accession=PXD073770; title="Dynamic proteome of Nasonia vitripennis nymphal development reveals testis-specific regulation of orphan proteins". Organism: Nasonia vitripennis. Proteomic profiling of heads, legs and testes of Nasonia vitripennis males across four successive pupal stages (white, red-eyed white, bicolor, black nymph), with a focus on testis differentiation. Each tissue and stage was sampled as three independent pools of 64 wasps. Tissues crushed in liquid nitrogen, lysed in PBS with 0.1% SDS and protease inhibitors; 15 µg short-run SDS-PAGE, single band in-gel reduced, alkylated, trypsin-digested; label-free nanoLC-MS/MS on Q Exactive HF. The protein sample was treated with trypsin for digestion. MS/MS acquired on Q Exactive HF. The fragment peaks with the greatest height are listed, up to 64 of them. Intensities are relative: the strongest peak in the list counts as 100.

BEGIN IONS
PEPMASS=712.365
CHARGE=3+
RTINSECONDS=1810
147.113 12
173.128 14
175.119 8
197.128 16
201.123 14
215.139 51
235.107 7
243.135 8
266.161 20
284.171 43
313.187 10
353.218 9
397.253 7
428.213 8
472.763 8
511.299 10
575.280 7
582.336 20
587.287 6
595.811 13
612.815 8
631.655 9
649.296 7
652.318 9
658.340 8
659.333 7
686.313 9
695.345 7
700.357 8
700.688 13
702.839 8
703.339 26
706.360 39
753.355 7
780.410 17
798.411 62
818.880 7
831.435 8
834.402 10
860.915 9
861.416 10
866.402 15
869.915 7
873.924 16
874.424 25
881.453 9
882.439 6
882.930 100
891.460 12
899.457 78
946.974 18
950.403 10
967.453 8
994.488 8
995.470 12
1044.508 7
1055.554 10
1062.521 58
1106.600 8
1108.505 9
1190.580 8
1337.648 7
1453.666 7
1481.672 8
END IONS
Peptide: EIKPSKDFQYTSEANIHK, probability 0.99
Mods: none | Formula: C95H147N25O31 | Monoisotopic mass: 2134.0695 Da | Intensity explained: 70% | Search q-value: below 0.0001 | Stretches of unproven order: E1-I2, S5-F8, S12-E13
Identified fragments: y1 at 147.113; y2 at 284.171; y3 at 397.253; y4 at 511.299; y5 at 582.336; y7 at 798.411; y8 at 899.457; y9 at 1062.521; y10 at 1190.580; y14++ at 834.402; y15++ at 882.930; y16++ at 946.974; y16+++ at 631.655; b2 at 243.135; b15++ at 869.915; y2-H2O at 266.161; y8-H2O at 881.453; y8-NH3 at 882.439; y9-H2O at 1044.508; y15-H2O++ at 873.924; y15-NH3++ at 874.424; b3-H2O at 353.218; b9-H2O at 1055.554; b15-H2O++ at 860.915; a2 at 215.139; prec-H2O+++ at 706.360; internal KPS at 313.187; internal PSKD at 428.213; internal PSKDF at 575.280; internal PSKDFQ at 703.339; b15-H2O++ isotope at 861.416